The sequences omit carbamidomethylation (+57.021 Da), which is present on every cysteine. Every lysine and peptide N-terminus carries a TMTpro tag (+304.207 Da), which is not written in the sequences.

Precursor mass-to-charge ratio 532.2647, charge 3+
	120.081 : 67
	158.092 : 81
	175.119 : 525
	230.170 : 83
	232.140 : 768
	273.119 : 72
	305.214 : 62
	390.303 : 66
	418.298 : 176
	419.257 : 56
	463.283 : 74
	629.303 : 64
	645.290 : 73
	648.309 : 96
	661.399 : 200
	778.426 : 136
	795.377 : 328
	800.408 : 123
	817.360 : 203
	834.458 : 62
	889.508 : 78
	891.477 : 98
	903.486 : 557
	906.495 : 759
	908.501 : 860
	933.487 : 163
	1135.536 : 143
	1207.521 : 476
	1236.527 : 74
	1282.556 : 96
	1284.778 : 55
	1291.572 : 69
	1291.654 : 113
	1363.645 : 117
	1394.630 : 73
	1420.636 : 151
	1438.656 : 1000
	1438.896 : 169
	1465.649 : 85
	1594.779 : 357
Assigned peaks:
120.081 → Imm-F
158.092 → y1-NH3
175.119 → y1
232.140 → y2
305.214 → tag ion
463.283 → b2
648.309 → y6
795.377 → y7
800.408 → b5
1363.645 → b10
1594.779 → precursor
Sequences that fit:
- GTVTDFPGFDGR with a sodium ion in place of a proton (+21.982 Da) (unlocalised)	0.40

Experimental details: Source species: Mus musculus. Recorded for this sample: material: chondrocytes; extract: total protein (unenriched); fraction: 01. Protein cleavage by trypsin. Acquired on Orbitrap Fusion Lumos.